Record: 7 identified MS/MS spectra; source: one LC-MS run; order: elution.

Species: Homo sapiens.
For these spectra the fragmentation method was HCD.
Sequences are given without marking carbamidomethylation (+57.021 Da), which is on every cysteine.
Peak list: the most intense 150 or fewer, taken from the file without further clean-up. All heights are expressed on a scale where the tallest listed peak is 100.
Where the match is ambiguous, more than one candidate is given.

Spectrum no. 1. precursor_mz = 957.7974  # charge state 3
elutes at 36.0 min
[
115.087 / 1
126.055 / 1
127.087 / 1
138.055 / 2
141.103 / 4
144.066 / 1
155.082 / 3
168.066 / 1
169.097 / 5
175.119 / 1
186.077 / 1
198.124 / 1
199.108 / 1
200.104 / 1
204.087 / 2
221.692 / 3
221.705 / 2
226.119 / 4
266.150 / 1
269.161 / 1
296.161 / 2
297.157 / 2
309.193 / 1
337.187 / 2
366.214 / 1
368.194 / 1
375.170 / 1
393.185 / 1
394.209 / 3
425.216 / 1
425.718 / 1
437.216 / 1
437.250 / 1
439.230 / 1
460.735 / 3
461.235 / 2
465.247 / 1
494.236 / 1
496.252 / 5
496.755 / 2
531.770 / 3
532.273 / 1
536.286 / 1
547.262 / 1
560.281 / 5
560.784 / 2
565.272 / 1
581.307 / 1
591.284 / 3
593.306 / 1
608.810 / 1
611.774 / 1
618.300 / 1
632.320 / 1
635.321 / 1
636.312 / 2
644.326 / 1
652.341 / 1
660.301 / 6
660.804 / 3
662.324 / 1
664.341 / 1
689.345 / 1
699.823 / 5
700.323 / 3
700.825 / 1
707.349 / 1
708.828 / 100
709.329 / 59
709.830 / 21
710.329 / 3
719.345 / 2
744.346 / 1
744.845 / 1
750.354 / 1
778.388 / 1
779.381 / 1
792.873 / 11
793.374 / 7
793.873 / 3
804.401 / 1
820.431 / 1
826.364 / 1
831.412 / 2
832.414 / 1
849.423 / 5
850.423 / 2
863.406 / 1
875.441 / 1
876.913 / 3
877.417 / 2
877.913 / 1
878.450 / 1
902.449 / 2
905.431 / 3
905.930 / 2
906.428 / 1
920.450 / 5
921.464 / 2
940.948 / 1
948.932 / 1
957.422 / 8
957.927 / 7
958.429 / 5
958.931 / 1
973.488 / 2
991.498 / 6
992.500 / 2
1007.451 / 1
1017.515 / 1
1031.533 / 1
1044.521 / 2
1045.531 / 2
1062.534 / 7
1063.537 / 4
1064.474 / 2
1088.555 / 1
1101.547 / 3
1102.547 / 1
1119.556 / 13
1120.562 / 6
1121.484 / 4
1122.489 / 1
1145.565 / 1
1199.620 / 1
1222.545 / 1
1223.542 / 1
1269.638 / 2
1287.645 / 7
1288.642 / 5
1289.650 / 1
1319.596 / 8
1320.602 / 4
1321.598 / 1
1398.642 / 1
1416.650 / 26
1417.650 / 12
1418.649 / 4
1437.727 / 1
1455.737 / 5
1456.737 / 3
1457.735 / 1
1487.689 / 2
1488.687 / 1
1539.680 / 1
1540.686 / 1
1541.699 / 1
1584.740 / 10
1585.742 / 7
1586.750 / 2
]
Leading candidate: AAGGPGPGAGGVAAAGPAPAPPTGGSGGSGAGGSGSAR, probability 0.90
Intensity explained: 82%
Residues the ladder does not order: A1-G3, G4-G8, P17-A18, T23-G24, S26-G27, G28-S29, G32-A37
Explained peaks: 708.828 y18^2+, 709.329 y18^2+ isotope, 1416.650 y18, 709.830 y18^2+ 2nd isotope, 1119.556 b16, 1417.650 y18 isotope, 792.873 y20^2+, 1584.740 y20, 1319.596 y17, 793.374 y20^2+ isotope, 1585.742 y20 isotope, 1287.645 b18, 1062.534 b15, 991.498 b14, 1120.562 b16 isotope, 660.301 y17^2+, 849.423 b12, 1455.737 b20, 699.823 y18-H2O^2+, 1288.642 b18 isotope, 169.097 PA internal, 226.119 PGA internal, 141.103 PA-CO internal, 1320.602 y17 isotope, 1418.649 y18 2nd isotope, 1063.537 b15 isotope, 700.323 y18-H2O^2+ isotope, 1101.547 b16-H2O, 660.804 y17^2+ isotope, 710.329 y18^2+ 3rd isotope, 905.431 y23^2+, 1456.737 b20 isotope, 793.873 y20^2+ 2nd isotope, 591.284 y7, 876.913 y22^2+, 155.082 GP internal, 877.417 y22^2+ isotope, 1586.750 y20 2nd isotope, 850.423 b12 isotope, 1044.521 b15-H2O, 1487.689 y19, 973.488 b14-H2O, 992.500 b14 isotope, 905.930 y23^2+ isotope, 636.312 b9, 1064.474 y14, 337.187 PAPA internal, 902.449 b13-H2O, 1045.531 b15-H2O isotope, 831.412 b12-H2O, 297.157 AAGP internal, 296.161 PPT internal, 719.345 y9, 1269.638 b18-H2O, 1488.687 y19 isotope, 1102.547 b16-H2O isotope, 744.346 y19^2+, 439.230 PGAGGV internal, 175.119 y1, 1222.545 y16, 1289.650 b18 2nd isotope, 127.087 GP-CO internal, 744.845 y19^2+ isotope, 1007.451 y13, 565.272 b8, 1457.735 b20 2nd isotope, 1437.727 b20-H2O, 1321.598 y17 2nd isotope, 1398.642 y18-H2O, 750.354 b11, 1223.542 y16 isotope, 611.774 y16^2+, 437.216 PGPGAG internal, 662.324 y8, 832.414 b12-H2O isotope, 863.406 y11, 700.825 y18-H2O^2+ 2nd isotope, 200.104 b3, 618.300 b9-H2O, 266.150 PAP internal, 115.087 a2, 940.948 y24^2+, 906.428 y23^2+ 2nd isotope, 199.108 PT internal, 393.185 b6-H2O, 547.262 b8-H2O, 877.913 y22^2+ 2nd isotope

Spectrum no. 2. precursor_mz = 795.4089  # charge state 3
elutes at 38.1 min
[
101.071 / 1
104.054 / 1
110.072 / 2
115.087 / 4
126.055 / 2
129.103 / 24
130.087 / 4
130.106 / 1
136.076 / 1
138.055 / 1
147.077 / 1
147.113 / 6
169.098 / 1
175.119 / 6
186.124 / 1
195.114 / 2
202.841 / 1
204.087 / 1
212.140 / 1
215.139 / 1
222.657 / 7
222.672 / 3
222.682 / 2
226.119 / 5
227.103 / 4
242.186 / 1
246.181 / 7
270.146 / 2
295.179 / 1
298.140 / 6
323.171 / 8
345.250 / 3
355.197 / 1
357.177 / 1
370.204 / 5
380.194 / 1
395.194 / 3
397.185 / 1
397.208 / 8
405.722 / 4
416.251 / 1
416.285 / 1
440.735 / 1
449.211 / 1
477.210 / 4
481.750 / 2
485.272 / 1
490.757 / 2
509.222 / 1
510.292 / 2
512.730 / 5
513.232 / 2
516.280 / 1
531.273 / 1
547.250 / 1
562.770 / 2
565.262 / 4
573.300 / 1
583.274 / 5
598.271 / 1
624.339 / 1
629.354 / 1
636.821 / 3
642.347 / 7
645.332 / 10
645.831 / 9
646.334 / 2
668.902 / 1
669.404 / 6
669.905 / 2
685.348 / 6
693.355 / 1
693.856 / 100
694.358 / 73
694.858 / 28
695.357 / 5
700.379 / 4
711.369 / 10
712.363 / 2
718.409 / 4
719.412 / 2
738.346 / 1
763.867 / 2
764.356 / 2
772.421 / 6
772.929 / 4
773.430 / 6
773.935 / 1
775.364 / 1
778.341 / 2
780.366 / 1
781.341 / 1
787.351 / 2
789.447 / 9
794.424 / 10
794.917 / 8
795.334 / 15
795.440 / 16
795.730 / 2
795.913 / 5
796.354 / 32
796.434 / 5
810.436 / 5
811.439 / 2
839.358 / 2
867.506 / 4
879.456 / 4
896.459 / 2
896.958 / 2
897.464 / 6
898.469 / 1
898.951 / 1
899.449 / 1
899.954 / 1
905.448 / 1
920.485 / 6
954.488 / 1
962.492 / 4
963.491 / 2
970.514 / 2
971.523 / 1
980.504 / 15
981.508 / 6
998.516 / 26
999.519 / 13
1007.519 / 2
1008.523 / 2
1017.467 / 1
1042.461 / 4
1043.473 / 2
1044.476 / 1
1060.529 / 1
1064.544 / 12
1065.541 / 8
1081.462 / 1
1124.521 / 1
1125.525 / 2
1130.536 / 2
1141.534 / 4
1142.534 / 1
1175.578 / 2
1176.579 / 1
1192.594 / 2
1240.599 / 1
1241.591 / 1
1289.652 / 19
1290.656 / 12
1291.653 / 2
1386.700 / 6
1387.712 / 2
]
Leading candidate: SSIKPEPASTPPQGSMANSTAVVK, probability 0.99
Intensity explained: 68%
Residues the ladder does not order: S1-K4, P5-E6, N18-T20
Explained peaks: 693.856 y14^2+, 694.358 y14^2+ isotope, 694.858 y14^2+ 2nd isotope, 998.516 b10, 129.103 y1-H2O, 1289.652 y13, 980.504 b10-H2O, 999.519 b10 isotope, 1290.656 y13 isotope, 1064.544 y11, 645.332 y13^2+, 789.447 y8, 645.831 y13^2+ isotope, 397.208 b8-NH3^2+, 323.171 PPQ internal, 1065.541 y11 isotope, 642.347 b6, 246.181 y2, 147.113 y1, 897.464 b9, 772.421 y8-NH3, 1386.700 y14, 298.140 EPA internal, 981.508 b10-H2O isotope, 773.430 y8-NH3 isotope, 685.348 y14-NH3^2+, 920.485 y9, 695.357 y14^2+ 3rd isotope, 370.204 b7^2+, 810.436 b8, 226.119 PQ internal, 583.274 PEPAST internal, 130.087 y1-NH3, 405.722 b8^2+, 227.103 PE internal, 879.456 b9-H2O, 718.409 y7, 345.250 y3, 395.194 PEPA internal, 636.821 y13-NH3^2+, 490.757 b10-H2O^2+, 1007.519 y10, 1291.653 y13 2nd isotope, 811.439 b8 isotope, 1387.712 y14 isotope, 270.146 b3-H2O, 970.514 a10, 1008.523 y10 isotope, 195.114 PP internal, 1192.594 y12, 646.334 y13^2+ 2nd isotope, 719.412 y7 isotope, 169.098 PA internal, 416.285 y4, 101.071 imm(Q), 357.177 PAST internal, 416.251 b4, 624.339 b6-H2O, 147.077 a2, 130.106 y1-H2O isotope, 971.523 a10 isotope, 242.186 IK internal, 380.194 PPQG internal, 898.469 b9 isotope, 104.054 imm(M), 355.197 KPE internal

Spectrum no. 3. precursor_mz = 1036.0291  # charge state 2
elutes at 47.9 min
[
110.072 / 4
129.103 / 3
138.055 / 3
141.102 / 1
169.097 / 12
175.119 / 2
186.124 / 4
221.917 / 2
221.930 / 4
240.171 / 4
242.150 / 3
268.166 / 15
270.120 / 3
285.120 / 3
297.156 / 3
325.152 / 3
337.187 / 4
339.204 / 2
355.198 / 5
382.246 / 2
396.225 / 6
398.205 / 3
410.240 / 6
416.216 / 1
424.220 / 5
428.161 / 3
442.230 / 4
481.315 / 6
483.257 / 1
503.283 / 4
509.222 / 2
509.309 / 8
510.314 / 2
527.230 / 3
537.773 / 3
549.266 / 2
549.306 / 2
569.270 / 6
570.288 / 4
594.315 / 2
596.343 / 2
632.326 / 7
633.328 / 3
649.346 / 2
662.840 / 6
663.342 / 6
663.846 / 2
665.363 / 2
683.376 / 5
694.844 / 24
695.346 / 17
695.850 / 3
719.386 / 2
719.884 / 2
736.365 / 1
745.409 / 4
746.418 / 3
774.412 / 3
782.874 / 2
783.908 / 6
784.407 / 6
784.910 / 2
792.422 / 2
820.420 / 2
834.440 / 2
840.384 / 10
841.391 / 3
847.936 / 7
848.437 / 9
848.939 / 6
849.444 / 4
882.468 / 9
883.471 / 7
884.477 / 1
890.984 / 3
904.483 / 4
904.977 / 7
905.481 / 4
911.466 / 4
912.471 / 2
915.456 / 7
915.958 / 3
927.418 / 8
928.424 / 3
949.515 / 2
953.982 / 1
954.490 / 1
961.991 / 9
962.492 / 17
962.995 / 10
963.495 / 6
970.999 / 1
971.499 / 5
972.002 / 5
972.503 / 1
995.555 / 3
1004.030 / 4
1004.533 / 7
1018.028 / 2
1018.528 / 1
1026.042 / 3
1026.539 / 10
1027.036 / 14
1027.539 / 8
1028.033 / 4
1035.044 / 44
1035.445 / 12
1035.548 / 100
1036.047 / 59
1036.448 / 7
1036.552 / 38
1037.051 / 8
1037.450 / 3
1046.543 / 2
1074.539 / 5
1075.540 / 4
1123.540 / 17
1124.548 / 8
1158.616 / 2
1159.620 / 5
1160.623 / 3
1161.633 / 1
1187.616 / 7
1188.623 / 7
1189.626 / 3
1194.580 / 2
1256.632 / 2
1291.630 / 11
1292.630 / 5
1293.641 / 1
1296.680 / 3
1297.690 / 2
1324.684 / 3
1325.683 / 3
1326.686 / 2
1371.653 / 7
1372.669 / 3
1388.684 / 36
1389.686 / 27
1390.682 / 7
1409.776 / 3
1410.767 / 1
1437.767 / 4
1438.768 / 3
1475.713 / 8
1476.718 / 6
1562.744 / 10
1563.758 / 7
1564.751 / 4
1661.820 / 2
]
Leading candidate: GALPAVSSPPAPVSPSSPTTHN, probability 0.99
Intensity explained: 32%
Residues the ladder does not order: G1-L3, P12-V13, P15-S17, P18-T20, H21-N22
Explained peaks: 1388.684 y14, 1389.686 y14 isotope, 694.844 y14^2+, 695.346 y14^2+ isotope, 1123.540 y11, 268.166 PAV internal, 1291.630 y13, 840.384 y8, 1562.744 y16, 927.418 y9, 1475.713 y15, 1124.548 y11 isotope, 509.309 b6, 1563.758 y16 isotope, 1371.653 y14-NH3, 915.456 y19^2+, 1390.682 y14 2nd isotope, 569.270 y5, 481.315 a6, 1476.718 y15 isotope, 410.240 b5, 1292.630 y13 isotope, 683.376 b8, 355.198 PAVS internal, 442.230 PAVSS internal, 1564.751 y16 2nd isotope, 110.072 imm(H), 242.150 b3, 695.850 y14^2+ 2nd isotope, 928.424 y9 isotope, 270.120 y2, 915.958 y19^2+ isotope, 841.391 y8 isotope, 665.363 b8-H2O, 1194.580 y12, 596.343 b7, 1661.820 y17, 382.246 a5, 510.314 b6 isotope, 549.306 PPAPVS internal, 339.204 b4, 1293.641 y13 2nd isotope

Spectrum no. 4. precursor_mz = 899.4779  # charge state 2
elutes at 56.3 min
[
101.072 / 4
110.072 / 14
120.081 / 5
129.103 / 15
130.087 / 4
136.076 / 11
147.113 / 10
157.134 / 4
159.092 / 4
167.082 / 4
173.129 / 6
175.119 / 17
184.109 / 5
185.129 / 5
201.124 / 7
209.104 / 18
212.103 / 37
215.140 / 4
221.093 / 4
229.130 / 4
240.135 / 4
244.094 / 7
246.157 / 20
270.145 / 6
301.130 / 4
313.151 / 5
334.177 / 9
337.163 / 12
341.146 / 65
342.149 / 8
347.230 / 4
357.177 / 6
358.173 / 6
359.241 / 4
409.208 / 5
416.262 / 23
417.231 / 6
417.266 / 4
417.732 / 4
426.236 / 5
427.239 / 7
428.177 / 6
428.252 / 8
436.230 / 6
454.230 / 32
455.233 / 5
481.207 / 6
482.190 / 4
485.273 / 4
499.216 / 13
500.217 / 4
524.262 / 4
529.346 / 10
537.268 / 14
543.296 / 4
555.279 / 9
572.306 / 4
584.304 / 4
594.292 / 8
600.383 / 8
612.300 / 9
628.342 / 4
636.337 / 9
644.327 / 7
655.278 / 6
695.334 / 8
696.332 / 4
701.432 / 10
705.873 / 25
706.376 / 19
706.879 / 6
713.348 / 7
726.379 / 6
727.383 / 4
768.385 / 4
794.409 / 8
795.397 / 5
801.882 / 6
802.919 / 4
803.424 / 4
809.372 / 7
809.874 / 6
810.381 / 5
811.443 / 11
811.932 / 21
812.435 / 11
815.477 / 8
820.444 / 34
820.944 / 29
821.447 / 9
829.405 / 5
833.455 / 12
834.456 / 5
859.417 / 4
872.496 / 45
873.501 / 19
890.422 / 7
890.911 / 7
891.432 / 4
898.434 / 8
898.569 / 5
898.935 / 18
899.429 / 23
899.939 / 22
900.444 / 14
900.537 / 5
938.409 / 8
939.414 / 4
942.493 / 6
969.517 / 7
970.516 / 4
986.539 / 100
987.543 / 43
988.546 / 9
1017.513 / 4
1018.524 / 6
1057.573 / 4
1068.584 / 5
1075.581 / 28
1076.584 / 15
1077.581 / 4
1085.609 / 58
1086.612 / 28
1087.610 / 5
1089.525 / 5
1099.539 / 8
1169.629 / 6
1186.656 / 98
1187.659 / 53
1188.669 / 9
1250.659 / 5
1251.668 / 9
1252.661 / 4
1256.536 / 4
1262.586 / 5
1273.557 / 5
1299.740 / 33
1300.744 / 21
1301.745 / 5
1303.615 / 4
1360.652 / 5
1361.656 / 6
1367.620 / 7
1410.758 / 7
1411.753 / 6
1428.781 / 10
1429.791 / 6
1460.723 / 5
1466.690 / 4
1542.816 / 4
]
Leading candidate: ASPNELTVNGNTALGIAR, probability 0.99
Intensity explained: 63%
Residues the ladder does not order: A1-S2
Explained peaks: 986.539 y10, 1186.656 y12, 341.146 PNE internal, 1085.609 y11, 1187.659 y12 isotope, 872.496 y9, 987.543 y10 isotope, 212.103 PN internal, 820.444 y16^2+, 1299.740 y13, 454.230 PNEL internal, 820.944 y16^2+ isotope, 1086.612 y11 isotope, 416.262 y4, 1300.744 y13 isotope, 811.932 y16-NH3^2+, 246.157 y2, 873.501 y9 isotope, 175.119 y1, 499.216 b5, 812.435 y16-NH3^2+ isotope, 811.443 y16-H2O^2+, 529.346 y5, 701.432 y7, 1428.781 y14, 821.447 y16^2+ 2nd isotope, 988.546 y10 2nd isotope, 1188.669 y12 2nd isotope, 612.300 b6, 555.279 PNELT internal, 794.409 b8-H2O, 695.334 b7-H2O, 342.149 PNE internal isotope, 428.252 LTVN internal, 594.292 b6-H2O, 600.383 y6, 815.477 y8, 201.124 TV internal, 244.094 NE internal, 969.517 y10-NH3, 713.348 b7, 428.177 SPNE internal, 1169.629 y12-NH3, 173.129 TV-CO internal, 1429.791 y14 isotope, 481.207 b5-H2O, 357.177 NEL internal, 184.109 PN-CO internal, 1087.610 y11 2nd isotope, 1301.745 y13 2nd isotope, 185.129 AL internal, 455.233 PNEL internal isotope, 795.397 b8-NH3, 1068.584 y11-NH3, 696.332 b7-H2O isotope, 359.241 y3, 229.130 y2-NH3, 215.140 LT internal, 417.266 y4 isotope, 482.190 b5-NH3, 157.134 AL-CO internal, 1542.816 y15, 500.217 b5 isotope, 584.304 a6, 970.516 y10-NH3 isotope

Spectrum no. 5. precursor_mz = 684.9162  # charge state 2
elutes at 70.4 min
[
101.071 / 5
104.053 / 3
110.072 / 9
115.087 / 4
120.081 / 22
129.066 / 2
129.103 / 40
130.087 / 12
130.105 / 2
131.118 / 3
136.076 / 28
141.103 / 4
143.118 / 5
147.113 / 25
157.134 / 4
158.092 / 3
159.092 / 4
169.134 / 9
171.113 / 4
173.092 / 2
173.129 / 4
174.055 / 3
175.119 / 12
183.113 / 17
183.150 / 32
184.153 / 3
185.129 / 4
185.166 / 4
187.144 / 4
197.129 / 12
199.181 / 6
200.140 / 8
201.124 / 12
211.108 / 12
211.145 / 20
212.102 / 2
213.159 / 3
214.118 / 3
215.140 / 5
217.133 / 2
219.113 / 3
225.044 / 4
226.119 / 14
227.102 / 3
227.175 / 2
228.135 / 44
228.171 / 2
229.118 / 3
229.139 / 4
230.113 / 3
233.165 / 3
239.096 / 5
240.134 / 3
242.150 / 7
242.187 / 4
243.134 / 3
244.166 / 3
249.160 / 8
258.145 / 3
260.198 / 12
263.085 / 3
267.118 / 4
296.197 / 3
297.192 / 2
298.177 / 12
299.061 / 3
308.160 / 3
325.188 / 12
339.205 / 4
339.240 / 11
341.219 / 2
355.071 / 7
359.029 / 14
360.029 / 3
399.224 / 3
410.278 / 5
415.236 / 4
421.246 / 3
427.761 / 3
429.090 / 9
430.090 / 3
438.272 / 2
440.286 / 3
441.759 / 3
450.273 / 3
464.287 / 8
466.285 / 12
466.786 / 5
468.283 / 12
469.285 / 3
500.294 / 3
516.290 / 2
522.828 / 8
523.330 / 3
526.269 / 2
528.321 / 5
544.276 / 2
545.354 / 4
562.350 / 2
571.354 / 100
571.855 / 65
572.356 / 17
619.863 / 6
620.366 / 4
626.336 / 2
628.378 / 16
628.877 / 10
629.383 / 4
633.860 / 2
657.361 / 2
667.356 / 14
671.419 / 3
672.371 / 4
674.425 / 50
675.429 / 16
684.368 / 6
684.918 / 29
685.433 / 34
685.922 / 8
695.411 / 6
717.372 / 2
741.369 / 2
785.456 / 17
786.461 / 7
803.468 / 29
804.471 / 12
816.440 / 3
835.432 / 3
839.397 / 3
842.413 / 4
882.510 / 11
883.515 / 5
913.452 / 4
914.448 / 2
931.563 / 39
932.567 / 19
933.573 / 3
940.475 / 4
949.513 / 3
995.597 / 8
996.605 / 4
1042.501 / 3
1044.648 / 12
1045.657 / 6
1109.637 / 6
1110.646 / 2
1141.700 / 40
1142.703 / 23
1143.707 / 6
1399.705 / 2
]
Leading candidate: LNPLKEPLGFIK, probability 0.99
Intensity explained: 66%
Residues the ladder does not order: P7-L8, G9-F10
Explained peaks: 571.354 y10^2+, 571.855 y10^2+ isotope, 674.425 y6, 228.135 b2, 129.103 y1-H2O, 1141.700 y10, 931.563 y8, 183.150 PL-CO internal, 803.468 y7, 684.918 precursor^2+, 147.113 y1, 1142.703 y10 isotope, 120.081 imm(F), 211.145 PL internal, 932.567 y8 isotope, 785.456 y7-H2O, 572.356 y10^2+ 2nd isotope, 628.378 y11^2+, 675.429 y6 isotope, 260.198 y2, 211.108 b2-NH3, 130.087 y1-NH3, 1044.648 y9, 466.285 y8^2+, 468.283 PLKE internal, 325.188 b3, 804.471 y7 isotope, 339.240 PLK internal, 628.877 y11^2+ isotope, 200.140 a2, 522.828 y9^2+, 464.287 y4, 786.461 y7-H2O isotope, 1143.707 y10 2nd isotope, 1045.657 y9 isotope, 619.863 y11-NH3^2+, 1109.637 b10, 695.411 b6, 528.321 PLGFI internal, 410.278 a4, 143.118 LG-CO internal, 466.786 y8^2+ isotope, 415.236 PLGF internal, 171.113 LG internal, 242.187 y2-H2O, 229.139 b2 isotope, 620.366 y11-NH3^2+ isotope, 339.205 b6-H2O^2+, 629.383 y11^2+ 2nd isotope, 308.160 b3-NH3, 933.573 y8 2nd isotope, 469.285 PLKE internal isotope, 421.246 b4-NH3, 240.134 KE-H2O internal, 523.330 y9^2+ isotope, 258.145 KE internal, 184.153 PL-CO internal isotope, 227.102 EP internal, 438.272 b4, 130.105 y1-H2O isotope, 1110.646 b10 isotope, 297.192 a3, 212.102 NP internal, 562.350 y10-H2O^2+

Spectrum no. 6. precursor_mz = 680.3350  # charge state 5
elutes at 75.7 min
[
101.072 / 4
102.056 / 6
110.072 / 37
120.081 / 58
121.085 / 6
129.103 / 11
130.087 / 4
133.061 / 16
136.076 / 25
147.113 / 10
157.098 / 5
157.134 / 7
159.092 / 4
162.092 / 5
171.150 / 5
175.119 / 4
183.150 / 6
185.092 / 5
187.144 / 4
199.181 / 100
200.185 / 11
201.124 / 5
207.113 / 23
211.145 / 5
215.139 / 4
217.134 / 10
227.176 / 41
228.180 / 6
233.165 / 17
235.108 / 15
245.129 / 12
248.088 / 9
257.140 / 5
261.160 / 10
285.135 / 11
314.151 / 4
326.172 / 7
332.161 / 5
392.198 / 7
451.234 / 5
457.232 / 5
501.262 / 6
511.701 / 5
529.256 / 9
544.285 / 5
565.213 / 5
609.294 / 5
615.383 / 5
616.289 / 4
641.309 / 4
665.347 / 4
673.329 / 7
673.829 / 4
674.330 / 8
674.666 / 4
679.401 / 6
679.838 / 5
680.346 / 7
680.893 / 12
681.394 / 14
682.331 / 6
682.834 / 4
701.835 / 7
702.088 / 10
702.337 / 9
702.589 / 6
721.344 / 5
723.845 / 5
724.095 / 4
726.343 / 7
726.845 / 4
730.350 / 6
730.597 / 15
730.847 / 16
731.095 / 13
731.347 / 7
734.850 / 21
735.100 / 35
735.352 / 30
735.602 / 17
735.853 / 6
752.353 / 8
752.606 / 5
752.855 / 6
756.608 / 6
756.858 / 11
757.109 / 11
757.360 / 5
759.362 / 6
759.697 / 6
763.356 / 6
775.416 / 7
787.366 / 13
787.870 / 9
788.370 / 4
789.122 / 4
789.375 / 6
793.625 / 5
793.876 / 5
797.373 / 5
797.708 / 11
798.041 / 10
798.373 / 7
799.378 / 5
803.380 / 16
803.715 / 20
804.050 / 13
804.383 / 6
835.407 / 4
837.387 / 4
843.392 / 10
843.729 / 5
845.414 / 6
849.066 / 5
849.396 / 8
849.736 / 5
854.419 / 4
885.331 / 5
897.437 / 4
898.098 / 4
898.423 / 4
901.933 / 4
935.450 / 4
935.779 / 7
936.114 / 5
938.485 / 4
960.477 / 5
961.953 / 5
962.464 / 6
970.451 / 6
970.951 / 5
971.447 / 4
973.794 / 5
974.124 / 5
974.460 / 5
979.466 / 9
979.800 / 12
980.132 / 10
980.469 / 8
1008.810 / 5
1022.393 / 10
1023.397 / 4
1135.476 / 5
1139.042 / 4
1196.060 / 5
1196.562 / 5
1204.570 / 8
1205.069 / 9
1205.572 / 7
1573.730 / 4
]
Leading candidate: ILFSPFFHPGNSIHTQPEVILHQNHEEDN as its M+1 isotope, probability 0.90
Intensity explained: 41%
Residues the ladder does not order: F3-S4, P5-F6, P9-I13, H14-Q16, P17-I20, Q23-E27
Explained peaks: 199.181 a2, 120.081 imm(F), 227.176 b2, 110.072 imm(H), 803.715 y21^3+ isotope, 133.061 y1, 803.380 y21^3+, 804.050 y21^3+ 2nd isotope, 787.366 y13^2+, 979.800 y25^3+ isotope, 200.185 a2 isotope, 1022.393 y8, 980.132 y25^3+ 2nd isotope, 979.466 y25^3+, 529.256 PFFH internal, 787.870 y13^2+ isotope, 1205.069 y21^2+ isotope, 248.088 y2, 849.396 y22^3+ isotope, 980.469 y25^3+ 3rd isotope, 1204.570 y21^2+, 326.172 PEV internal, 392.198 PFF internal, 1205.572 y21^2+ 2nd isotope, 228.180 b2 isotope, 804.383 y21^3+ 3rd isotope, 102.056 imm(E), 121.085 imm(F) isotope, 970.451 y16^2+, 849.066 y22^3+, 1196.060 y21-NH3^2+, 332.161 FSP internal, 1196.562 y21-NH3^2+ isotope, 970.951 y16^2+ isotope, 849.736 y22^3+ 2nd isotope, 511.701 y8^2+, 1135.476 y9, 885.331 y7, 788.370 y13^2+ 2nd isotope, 971.447 y16^2+ 2nd isotope, 898.098 y23^3+, 1023.397 y8 isotope, 314.151 FSP-H2O internal, 101.072 imm(Q), 1573.730 y13

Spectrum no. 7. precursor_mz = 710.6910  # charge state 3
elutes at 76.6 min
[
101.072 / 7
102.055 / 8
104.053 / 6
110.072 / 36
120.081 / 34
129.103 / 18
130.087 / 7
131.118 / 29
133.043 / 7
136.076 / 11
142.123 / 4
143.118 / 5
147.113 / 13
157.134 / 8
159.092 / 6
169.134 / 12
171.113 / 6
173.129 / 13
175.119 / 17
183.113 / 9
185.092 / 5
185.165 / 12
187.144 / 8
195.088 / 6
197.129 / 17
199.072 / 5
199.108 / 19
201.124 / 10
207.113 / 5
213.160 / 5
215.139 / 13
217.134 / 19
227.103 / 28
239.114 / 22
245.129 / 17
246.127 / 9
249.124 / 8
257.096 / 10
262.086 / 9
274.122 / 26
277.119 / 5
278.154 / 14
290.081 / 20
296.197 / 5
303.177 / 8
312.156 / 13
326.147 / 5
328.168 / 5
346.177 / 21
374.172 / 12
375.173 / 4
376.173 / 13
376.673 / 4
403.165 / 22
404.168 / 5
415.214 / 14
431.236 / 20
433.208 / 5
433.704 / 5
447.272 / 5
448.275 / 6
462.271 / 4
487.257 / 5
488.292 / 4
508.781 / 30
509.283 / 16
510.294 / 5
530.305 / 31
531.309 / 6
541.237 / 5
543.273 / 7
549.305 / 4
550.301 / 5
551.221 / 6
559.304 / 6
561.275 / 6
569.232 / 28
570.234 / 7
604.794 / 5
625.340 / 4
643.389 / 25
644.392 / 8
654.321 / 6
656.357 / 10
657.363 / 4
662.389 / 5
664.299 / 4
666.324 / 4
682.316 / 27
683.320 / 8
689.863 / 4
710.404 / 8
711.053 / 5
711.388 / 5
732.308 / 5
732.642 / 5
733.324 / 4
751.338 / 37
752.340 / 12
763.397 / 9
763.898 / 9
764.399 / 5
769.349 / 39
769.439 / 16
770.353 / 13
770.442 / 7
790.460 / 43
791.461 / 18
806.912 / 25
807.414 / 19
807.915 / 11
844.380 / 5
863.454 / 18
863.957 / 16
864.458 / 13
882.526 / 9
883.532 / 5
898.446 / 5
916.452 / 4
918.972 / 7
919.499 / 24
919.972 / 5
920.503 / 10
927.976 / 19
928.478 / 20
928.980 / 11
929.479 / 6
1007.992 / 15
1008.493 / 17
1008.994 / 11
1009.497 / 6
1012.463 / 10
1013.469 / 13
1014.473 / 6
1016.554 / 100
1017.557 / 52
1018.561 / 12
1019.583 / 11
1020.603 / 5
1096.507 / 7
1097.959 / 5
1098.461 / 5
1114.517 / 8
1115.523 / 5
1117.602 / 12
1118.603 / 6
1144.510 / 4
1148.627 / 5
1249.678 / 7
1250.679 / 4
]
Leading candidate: THSDGAISPFTPEFLVQQR, probability 0.99
Intensity explained: 57%
Residues the ladder does not order: T1-H2, D4-A6
Explained peaks: 1016.554 y8, 1017.557 y8 isotope, 790.460 y6, 769.349 b8, 751.338 b8-H2O, 110.072 imm(H), 120.081 imm(F), 530.305 y4, 508.781 y8^2+, 227.103 PE internal, 569.232 b6, 682.316 b7, 643.389 y5, 919.499 y7, 239.114 b2, 346.177 PFT internal, 431.236 y3, 199.108 TP internal, 217.134 PF-CO internal, 791.461 y6 isotope, 175.119 y1, 245.129 PF internal, 509.283 y8^2+ isotope, 173.129 IS-CO internal, 1013.469 b10, 376.173 b8-H2O^2+, 770.353 b8 isotope, 752.340 b8-H2O isotope, 374.172 PEF internal, 1018.561 y8 2nd isotope, 185.165 LV-CO internal, 1117.602 y9, 201.124 IS internal, 920.503 y7 isotope, 183.113 IS-H2O internal, 1114.517 b11, 249.124 FT internal, 683.320 b7 isotope, 102.055 imm(E), 644.392 y5 isotope, 303.177 y2, 570.234 b6 isotope, 1096.507 b11-H2O, 101.072 imm(Q), 531.309 y4 isotope, 1118.603 y9 isotope, 171.113 TP-CO internal, 551.221 b6-H2O, 654.321 a7, 1014.473 b10 isotope, 559.304 y9^2+, 213.160 LV internal, 328.168 PFT-H2O internal, 433.704 b9^2+, 1115.523 b11 isotope, 185.092 SP internal, 326.147 b3, 541.237 a6, 550.301 y9-H2O^2+, 277.119 EF internal, 433.208 SPFT internal, 487.257 PEFL internal, 376.673 b8-H2O^2+ isotope, 664.299 b7-H2O, 375.173 PEF internal isotope